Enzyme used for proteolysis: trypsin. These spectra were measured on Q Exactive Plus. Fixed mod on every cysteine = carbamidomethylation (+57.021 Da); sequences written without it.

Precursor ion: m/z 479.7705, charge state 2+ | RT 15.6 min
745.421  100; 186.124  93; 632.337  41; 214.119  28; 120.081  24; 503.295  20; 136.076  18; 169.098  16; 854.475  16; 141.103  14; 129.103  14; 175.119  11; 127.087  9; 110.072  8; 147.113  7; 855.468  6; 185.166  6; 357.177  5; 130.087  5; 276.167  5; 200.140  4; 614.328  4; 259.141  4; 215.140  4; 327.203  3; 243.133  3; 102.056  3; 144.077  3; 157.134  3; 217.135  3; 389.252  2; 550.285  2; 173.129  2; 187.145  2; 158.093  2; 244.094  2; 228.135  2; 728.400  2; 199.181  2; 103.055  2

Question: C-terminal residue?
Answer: R (arginine).

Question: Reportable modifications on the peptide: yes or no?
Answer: No, there is none to report.

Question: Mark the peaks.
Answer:
Imm-E: 102.056
y1-17: 158.093
y1: 175.119
a2: 186.124
IT-28 internal: 187.145
NI-28 internal: 200.140
b2: 214.119
IT internal: 215.140
NI internal: 228.135
IE internal: 243.133
EN internal: 244.094
y2-17: 259.141
y2: 276.167
b3: 327.203
IEN internal: 357.177
y3: 389.252
y4: 503.295
y5-18: 614.328
y5: 632.337
y6-17: 728.400
y6: 745.421

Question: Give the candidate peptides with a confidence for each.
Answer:
#1 NVIENITR (0.99)

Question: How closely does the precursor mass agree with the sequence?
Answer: The error is +2.2 ppm relative to the theoretical m/z of 479.7694.

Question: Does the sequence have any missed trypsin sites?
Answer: Zero.

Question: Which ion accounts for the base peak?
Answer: The signal at m/z 745.421 is annotated y6: the last 6 residues (IENITR), charge 1+.